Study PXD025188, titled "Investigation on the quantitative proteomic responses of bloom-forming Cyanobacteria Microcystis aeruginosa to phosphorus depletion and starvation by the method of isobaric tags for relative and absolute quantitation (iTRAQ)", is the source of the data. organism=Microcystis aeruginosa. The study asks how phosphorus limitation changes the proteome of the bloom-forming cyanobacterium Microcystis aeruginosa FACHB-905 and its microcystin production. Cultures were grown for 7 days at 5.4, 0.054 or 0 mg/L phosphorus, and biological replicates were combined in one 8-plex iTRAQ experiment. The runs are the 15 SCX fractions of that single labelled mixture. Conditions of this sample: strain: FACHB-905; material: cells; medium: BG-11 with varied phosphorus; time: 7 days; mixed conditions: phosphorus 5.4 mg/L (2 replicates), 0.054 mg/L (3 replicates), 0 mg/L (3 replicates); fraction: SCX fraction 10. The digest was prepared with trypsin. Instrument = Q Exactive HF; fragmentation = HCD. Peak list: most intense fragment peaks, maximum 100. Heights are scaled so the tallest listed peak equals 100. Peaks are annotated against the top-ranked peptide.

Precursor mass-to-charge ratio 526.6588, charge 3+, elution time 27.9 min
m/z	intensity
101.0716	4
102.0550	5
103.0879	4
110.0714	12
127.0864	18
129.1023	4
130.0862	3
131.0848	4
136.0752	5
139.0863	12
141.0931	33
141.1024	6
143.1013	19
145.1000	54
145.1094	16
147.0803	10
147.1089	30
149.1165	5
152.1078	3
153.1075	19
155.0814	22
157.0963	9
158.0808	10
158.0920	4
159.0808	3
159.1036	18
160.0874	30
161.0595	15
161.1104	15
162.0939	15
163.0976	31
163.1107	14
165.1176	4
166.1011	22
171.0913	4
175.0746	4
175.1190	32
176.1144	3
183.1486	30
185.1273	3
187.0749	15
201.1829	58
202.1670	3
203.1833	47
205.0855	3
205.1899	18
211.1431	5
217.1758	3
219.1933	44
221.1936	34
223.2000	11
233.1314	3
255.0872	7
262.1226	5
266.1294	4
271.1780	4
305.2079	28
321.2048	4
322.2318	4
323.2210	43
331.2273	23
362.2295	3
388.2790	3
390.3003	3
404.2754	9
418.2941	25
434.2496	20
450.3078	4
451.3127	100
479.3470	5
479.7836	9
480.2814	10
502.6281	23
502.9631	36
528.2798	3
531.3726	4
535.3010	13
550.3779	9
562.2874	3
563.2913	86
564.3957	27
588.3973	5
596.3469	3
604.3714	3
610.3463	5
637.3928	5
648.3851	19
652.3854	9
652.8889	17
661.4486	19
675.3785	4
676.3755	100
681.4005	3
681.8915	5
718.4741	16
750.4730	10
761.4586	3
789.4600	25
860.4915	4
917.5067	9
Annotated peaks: 451.31: y1 +K(+304.21); 564.40: y2 +L; 661.45: y3 +P; 331.23: y3(2+); 718.47: y4 +G; 434.25: b1 +(+304.21)-E; 563.29: b2 +E; 676.38: b3 +I; 789.46: b4 +I; 860.49: b5 +A; 917.51: b6 +G; 535.30: a2; 648.39: a3; 761.46: a4; 102.06: E immonium; 305.21: intact tag
Likeliest peptide: (+304.21)-EEIIAGPLK(+304.21)
Match probability: 0.99
PTMs: an iTRAQ 8-plex tag on the N-terminus and an iTRAQ 8-plex tag on K9 | Chemical formula: C58[13C]14H124N16[15N]2O20 | Mass error: -6.6 ppm | Explained intensity: 31% | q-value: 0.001 | Precursor neutral mass: 1576.955 Da | Order taken from the database: none